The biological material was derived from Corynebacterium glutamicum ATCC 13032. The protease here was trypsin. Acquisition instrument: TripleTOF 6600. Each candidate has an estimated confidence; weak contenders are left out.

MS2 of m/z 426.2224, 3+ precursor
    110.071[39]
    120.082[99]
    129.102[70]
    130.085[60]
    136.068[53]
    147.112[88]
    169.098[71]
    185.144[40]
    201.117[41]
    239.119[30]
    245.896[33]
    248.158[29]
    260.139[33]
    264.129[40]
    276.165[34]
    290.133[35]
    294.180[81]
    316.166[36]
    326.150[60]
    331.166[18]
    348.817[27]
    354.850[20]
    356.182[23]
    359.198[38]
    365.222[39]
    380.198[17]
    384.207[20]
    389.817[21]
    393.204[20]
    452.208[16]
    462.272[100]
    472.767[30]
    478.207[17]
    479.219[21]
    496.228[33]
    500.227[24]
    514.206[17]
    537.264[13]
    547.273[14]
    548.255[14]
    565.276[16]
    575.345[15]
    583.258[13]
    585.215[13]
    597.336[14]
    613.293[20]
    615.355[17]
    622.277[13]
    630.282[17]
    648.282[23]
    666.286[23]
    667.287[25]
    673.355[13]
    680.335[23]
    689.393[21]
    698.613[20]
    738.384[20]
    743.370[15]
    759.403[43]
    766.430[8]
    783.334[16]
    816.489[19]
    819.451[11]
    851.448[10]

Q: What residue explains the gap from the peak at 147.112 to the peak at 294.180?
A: The residue mass of phenylalanine (F) is 147.068, which matches the gap of 147.068.

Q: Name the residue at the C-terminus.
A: The residue is lysine (K).

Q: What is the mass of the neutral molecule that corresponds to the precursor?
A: Take the m/z, subtract 1.00728, multiply what remains by 3, and you get 1275.645 Da.

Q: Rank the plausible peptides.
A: STHTSSTLPAFK 99%

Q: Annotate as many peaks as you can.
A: y1 147.112 | y2 294.180 | y3 365.222 | y4 462.272 | y5 575.345 | b3 326.150 | y1-H2O 129.102 | y1-NH3 130.085 | b6-H2O 583.258 | int(PAF) 316.166 | immonium H 110.071 | immonium F 120.082